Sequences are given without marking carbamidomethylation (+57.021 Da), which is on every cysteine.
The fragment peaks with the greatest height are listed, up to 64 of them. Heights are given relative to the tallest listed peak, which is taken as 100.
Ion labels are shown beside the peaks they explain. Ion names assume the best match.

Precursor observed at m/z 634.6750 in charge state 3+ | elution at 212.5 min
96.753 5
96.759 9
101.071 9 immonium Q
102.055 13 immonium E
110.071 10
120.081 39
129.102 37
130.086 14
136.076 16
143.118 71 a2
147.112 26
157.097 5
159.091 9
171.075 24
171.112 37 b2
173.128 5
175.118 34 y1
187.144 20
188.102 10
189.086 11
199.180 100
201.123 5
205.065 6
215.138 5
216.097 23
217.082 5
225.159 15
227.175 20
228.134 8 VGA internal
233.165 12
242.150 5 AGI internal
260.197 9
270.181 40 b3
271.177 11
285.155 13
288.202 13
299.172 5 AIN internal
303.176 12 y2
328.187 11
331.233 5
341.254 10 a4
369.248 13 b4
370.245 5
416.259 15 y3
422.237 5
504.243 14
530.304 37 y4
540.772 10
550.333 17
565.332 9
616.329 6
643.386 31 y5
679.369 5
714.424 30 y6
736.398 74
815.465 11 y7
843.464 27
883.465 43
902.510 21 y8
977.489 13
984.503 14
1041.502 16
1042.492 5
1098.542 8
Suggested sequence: IGVVGAGIEGM[Oxidation]STAINIQR, 0.99
Modified residues: oxidation on M11 | Formula: C80H140N24O27S | Calculated monoisotopic mass: 1901.0040 Da | Mass error: -0.5 ppm | Share of listed intensity explained: 35% | Bonds covered: 11 of 18 | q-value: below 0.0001 | Precursor neutral mass: 1901.003 Da | Residues the ladder does not order: I1-G2, G5-M11
Looks chimeric with: GLNTFGEYVIR, charge 2, m/z 634.83; its peaks: 285.16 is b3 | 288.20 is y2 | 550.33 is y4 | 736.40 is y6 | 883.47 is y7

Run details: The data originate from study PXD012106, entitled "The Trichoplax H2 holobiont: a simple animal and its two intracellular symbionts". The sample originates from Trichoplax sp. H2. Experimental condition: material: whole animals. Proteins were proteolysed with trypsin. Setup: Q Exactive, HCD.